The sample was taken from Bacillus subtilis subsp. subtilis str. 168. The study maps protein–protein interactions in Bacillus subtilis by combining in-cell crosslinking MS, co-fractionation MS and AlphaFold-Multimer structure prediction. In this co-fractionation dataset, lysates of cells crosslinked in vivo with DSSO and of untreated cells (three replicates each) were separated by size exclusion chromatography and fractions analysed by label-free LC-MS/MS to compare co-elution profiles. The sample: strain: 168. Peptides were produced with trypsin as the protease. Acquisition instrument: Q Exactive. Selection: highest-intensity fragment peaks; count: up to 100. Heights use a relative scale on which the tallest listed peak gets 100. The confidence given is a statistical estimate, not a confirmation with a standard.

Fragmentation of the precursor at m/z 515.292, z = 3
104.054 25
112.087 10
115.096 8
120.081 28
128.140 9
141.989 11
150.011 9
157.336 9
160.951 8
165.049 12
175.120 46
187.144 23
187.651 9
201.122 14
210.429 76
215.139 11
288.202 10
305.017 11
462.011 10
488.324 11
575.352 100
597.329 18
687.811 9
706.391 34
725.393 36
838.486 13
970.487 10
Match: ITRPEQLMSSLLR [99%]
Formula: C66H118N20O20S
Monoisotopic mass: 1542.8552 Da
Bond coverage: 8 of 12
From protein: 3D-(3,5/4)-trihydroxycyclohexane-1,2-dione hydrolase (iolD, P42415)
Protein positions: 157-169
Protein's organism: Bacillus subtilis
Peak identities: 175.12 -> y1; 288.20 -> y2; 488.32 -> y4; 575.35 -> y5; 706.39 -> y6; 215.14 -> b2; 597.33 -> b5; 725.39 -> b6; 838.49 -> b7; 187.14 -> a2; 201.12 -> SL internal; 104.05 -> immonium M; 112.09 -> immonium R-NH3